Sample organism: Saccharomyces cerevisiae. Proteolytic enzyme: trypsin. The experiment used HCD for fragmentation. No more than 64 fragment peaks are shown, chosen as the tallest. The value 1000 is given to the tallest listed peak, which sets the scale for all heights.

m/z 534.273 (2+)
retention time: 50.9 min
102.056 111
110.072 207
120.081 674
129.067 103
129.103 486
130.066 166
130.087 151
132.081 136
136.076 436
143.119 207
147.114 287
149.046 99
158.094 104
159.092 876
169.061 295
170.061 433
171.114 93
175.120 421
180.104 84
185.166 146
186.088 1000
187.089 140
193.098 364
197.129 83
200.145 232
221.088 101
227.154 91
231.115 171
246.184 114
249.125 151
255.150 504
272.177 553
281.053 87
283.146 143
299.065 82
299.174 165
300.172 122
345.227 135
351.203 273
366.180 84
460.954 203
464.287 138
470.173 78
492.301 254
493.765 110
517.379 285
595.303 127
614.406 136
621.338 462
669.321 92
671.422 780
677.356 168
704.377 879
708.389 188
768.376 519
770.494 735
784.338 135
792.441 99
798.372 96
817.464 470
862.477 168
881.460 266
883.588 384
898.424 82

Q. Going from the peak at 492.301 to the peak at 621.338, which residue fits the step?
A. The separation is 129.037, consistent with glutamate (E) at residue mass 129.043.

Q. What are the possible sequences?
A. WLM[Oxidation]EFVAR (99%)

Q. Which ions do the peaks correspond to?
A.
102.056  imm E
120.081  imm F
158.094  y1-NH3
159.092  imm W
175.120  y1
272.177  a2
300.172  b2
345.227  y3
492.301  y4
621.338  y5
704.377  y6-CH4SO
768.376  y6
817.464  y7-CH4SO
881.460  y7

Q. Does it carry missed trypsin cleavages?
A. Missed sites: 0.

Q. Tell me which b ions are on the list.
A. b2.

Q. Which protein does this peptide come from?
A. ATPase expression protein 1, mitochondrial (AEP1, P32493), residues 114 to 121.

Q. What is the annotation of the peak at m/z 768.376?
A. You are looking at y6 at m/z 768.376, which corresponds to the last 6 residues (MEFVAR), charge 1+.